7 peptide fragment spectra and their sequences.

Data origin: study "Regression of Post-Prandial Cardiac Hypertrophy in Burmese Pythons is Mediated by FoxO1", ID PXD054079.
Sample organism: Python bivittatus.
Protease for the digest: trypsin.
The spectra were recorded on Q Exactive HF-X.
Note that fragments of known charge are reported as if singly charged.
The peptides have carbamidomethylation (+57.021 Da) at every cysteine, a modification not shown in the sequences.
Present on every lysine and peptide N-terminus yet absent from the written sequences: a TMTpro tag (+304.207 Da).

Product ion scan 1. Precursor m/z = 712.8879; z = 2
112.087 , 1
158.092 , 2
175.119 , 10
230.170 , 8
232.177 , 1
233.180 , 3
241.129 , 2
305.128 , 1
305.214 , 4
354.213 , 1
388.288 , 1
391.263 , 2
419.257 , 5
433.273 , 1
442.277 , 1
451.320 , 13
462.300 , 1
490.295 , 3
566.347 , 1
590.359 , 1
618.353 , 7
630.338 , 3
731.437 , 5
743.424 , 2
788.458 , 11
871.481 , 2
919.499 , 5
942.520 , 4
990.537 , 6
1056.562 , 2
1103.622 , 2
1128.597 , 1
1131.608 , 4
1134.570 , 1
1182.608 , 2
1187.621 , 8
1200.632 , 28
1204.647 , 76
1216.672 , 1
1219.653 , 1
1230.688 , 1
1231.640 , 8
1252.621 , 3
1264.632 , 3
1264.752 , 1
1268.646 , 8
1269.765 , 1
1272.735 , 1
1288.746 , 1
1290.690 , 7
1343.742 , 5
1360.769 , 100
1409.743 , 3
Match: NAQLGMALM[Oxidation]R (99%)
Modified residues: oxidation on M9
Error: +0.9 ppm
Cleavages seen: 9 of 9
Protein: [histone H3]-lysine(4) N-trimethyltransferase (SMYD1, A0A9F2WFV7)
Neutral mass: 1423.761 Da
Assigned peaks:
788.458: b5
175.119: y1
618.353: b3
990.537: b7
419.257: b1
919.499: b6
731.437: b4
305.214: tag ion
942.520: y9-64
630.338: y6-64
490.295: b2
743.424: y7-64
871.481: y8-64
1103.622: b8
158.092: y1-17
391.263: a1
112.087: imm. R-17
305.128: y2-17
442.277: y4-64
590.359: a3
462.300: a2

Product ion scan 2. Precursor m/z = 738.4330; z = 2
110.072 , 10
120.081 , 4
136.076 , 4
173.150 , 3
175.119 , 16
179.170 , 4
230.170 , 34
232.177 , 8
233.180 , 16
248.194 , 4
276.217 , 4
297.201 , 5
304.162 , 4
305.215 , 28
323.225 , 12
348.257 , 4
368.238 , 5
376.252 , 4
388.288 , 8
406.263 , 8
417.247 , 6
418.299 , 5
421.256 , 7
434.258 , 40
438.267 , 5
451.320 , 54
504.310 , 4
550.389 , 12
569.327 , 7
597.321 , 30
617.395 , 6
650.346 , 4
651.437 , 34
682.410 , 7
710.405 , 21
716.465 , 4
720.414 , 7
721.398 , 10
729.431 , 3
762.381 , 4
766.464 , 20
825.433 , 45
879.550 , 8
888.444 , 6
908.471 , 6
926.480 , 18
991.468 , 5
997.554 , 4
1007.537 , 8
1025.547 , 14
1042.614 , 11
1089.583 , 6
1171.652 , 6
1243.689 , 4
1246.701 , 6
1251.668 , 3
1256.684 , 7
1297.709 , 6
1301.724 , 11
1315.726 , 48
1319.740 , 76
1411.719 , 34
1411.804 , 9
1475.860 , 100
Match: EYIDTVK (99%)
Modified residues: only the fixed ones
Error: -0.9 ppm
Cleavages seen: 6 of 6
Protein: Acyl-CoA-binding domain-containing protein 6 (ACBD6, A0A9F5ITP7)
Neutral mass: 1474.851 Da
Assigned peaks:
1475.860: precursor
451.320: y1
825.433: b4
434.258: b1
651.437: y3
597.321: b2
305.215: tag ion
710.405: b3
766.464: y4
926.480: b5
1025.547: b6
550.389: y2
1042.614: y6
1007.537: b6-18
879.550: y5
406.263: a1
682.410: a3
569.327: a2
908.471: b5-18
997.554: a6
136.076: imm. Y
729.431: precursor-18^2

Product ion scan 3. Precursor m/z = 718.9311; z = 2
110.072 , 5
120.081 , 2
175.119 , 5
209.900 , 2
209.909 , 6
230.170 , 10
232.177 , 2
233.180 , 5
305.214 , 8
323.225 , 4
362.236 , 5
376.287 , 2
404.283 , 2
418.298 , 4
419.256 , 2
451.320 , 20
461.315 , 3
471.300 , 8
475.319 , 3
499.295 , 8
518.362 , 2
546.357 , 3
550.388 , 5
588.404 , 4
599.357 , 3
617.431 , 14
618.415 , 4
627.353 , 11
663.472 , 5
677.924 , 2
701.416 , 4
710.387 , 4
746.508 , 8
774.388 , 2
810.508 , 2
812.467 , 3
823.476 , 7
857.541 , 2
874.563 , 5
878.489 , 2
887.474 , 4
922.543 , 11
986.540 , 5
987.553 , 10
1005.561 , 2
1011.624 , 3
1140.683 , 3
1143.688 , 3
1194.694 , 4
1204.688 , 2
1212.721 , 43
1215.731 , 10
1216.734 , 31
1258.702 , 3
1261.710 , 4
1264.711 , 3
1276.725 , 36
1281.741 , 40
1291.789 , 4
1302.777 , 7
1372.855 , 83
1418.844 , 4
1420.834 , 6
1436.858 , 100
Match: GHQM[Oxidation]LVK (90%)
Modified residues: oxidation on M4
Error: +0.7 ppm
Cleavages seen: 6 of 6
Protein: Calcium homeostasis endoplasmic reticulum protein (CHERP, A0A9F2R6B2)
Neutral mass: 1435.848 Da
Assigned peaks:
1436.858: precursor
451.320: y1
627.353: b3
922.543: b6-64
746.508: y4-64
499.295: b2
471.300: a2
305.214: tag ion
823.476: b5-64
550.388: y2
663.472: y3
986.540: b6
874.563: y5-64
362.236: b1
110.072: imm. H
887.474: b5
710.387: b4-64
599.357: a3
1011.624: y6-64
774.388: b4
810.508: y4

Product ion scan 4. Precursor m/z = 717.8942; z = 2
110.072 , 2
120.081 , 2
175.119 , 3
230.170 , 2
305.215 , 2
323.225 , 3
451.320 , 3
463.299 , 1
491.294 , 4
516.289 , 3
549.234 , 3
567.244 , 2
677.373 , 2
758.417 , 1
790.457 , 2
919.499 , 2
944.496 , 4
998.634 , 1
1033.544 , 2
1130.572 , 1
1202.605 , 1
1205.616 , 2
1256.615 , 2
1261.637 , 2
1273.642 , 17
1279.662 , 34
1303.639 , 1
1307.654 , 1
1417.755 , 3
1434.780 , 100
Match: WWLENLNR (90%)
Modified residues: only the fixed ones
Error: -0.1 ppm
Cleavages seen: 6 of 7
Protein: Lysosomal alpha-glucosidase-like isoform X1 (LOC103061161, A0A9F5J2F5)
Neutral mass: 1433.774 Da
Assigned peaks:
1434.780: precursor
944.496: y7
491.294: b1
175.119: y1
516.289: y4
919.499: b4
1033.544: b5
677.373: b2
305.215: tag ion
790.457: b3
463.299: a1
758.417: y6

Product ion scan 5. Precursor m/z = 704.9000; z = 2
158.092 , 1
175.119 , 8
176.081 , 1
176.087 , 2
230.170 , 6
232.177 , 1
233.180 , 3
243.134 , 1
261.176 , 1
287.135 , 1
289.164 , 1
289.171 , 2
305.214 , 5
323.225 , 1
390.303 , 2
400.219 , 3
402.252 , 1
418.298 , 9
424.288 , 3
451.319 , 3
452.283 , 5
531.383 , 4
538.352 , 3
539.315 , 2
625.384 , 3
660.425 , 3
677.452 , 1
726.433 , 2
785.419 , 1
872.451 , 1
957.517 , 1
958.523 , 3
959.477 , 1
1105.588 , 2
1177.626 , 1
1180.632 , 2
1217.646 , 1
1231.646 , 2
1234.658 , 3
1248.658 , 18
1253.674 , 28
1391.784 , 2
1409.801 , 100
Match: FSGSTSSK (90%)
Modified residues: only the fixed ones
Error: -0.0 ppm
Cleavages seen: 6 of 7
Protein: FUN14 domain-containing protein 2 (FUNDC2, A0A9F2R1K6)
Neutral mass: 1407.785 Da
Assigned peaks:
305.214: tag ion
452.283: b1
451.319: y1
625.384: y3
424.288: a1
538.352: y2
539.315: b2
726.433: y4
957.517: y7

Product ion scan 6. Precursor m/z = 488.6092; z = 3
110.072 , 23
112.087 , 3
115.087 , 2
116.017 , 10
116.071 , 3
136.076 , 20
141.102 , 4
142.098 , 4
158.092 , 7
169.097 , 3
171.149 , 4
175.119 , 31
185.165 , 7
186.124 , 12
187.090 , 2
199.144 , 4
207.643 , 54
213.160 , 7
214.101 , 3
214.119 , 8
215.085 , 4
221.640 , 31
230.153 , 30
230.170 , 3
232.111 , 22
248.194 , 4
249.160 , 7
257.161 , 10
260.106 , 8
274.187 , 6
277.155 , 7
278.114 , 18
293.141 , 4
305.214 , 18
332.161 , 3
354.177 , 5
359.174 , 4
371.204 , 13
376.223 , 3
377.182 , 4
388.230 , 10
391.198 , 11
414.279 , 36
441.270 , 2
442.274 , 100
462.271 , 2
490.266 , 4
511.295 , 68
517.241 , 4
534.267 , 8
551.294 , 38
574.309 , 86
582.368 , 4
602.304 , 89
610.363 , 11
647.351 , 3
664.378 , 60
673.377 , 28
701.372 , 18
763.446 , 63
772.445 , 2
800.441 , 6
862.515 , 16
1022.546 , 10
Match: HCVVLYNVR (99%)
Modified residues: only the fixed ones
Error: +1.2 ppm
Cleavages seen: 8 of 8
Protein: Titin (TTN, A0A9F5I8Y1)
Neutral mass: 1462.806 Da
Assigned peaks:
442.274: b1
602.304: b2
574.309: a2
763.446: y6
664.378: y5
551.294: y4
414.279: a1
221.640: b1^2
175.119: y1
673.377: a3
110.072: imm. H
232.111: int(CV-28)
136.076: imm. Y
305.214: tag ion
701.372: b3
278.114: int(YN)
862.515: y7
371.204: y3-17
186.124: int(NV-28)
391.198: int(LYN)
257.161: y2-17
388.230: y3
1022.546: y8
260.106: int(CV)
214.119: int(NV)
534.267: y4-17
158.092: y1-17
249.160: int(LY-28)
277.155: int(LY)
185.165: int(VL-28)
213.160: int(VL)
800.441: b4
274.187: y2
490.266: int(VLYN)
377.182: int(YNV)
359.174: int(CVV)
171.149: int(VV-28)
199.144: int(VV)
112.087: imm. R-17
647.351: y5-17
376.223: int(VLY)
772.445: a4

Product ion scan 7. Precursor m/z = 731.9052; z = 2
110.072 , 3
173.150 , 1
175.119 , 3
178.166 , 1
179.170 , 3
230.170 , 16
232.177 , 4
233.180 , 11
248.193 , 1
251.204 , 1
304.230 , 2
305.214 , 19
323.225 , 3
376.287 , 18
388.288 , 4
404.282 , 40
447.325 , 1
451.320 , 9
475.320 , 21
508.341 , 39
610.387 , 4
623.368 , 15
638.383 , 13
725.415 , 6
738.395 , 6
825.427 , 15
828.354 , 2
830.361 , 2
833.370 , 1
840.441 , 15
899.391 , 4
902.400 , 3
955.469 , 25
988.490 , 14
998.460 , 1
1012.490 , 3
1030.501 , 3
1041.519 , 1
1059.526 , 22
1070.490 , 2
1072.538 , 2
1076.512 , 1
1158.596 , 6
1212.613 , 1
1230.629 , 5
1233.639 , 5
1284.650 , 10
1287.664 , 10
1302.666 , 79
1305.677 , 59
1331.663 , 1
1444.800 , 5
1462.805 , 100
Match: VAYSDDGK (99%)
Modified residues: only the fixed ones
Error: -0.1 ppm
Cleavages seen: 7 of 7
Protein: Lactadherin isoform X1 (MFGE8, A0A9F2WCP1)
Neutral mass: 1461.796 Da
Assigned peaks:
1462.805: precursor
404.282: b1
508.341: y2
955.469: b6
1059.526: y7
475.320: b2
305.214: tag ion
376.287: a1
623.368: y3
840.441: b5
825.427: y5
988.490: y6
638.383: b3
451.320: y1
738.395: y4
725.415: b4
610.387: a3
1012.490: b7
1041.519: y7-18
447.325: a2